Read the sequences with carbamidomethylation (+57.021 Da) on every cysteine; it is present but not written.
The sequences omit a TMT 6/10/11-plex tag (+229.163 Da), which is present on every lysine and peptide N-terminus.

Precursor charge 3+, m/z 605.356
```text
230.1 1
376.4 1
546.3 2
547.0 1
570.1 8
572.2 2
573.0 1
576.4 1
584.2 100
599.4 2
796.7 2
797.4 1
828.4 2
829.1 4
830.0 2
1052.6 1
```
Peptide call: FKMPEM(+15.99)SIK
Probability correct: 0.85
Could also be: FKM(+15.99)PEMSIK - 0.05
Modifications: oxidation on M6; Calculated mass: 1813.0450 Da; Share of listed intensity explained: 3%; Cleavages seen: 2 of 8; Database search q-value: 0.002; Protein match: Neuroblast differentiation-associated protein AHNAK (AHNAK, Q09666); Order not fixed by the main ion series: F1-E5, S7-K9
Annotated peaks (best match):
576.4 → y3
546.3 → b5²⁺

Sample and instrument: The analysed material came from Homo sapiens. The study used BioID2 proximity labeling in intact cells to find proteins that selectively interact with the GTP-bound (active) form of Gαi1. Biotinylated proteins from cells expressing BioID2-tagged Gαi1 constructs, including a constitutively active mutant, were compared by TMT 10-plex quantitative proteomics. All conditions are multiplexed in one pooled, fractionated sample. Protease: trypsin. The peptide ions were fragmented by CID; the mass spectrometer was Orbitrap Fusion. Fragment m/z values are accurate only to about 0.5.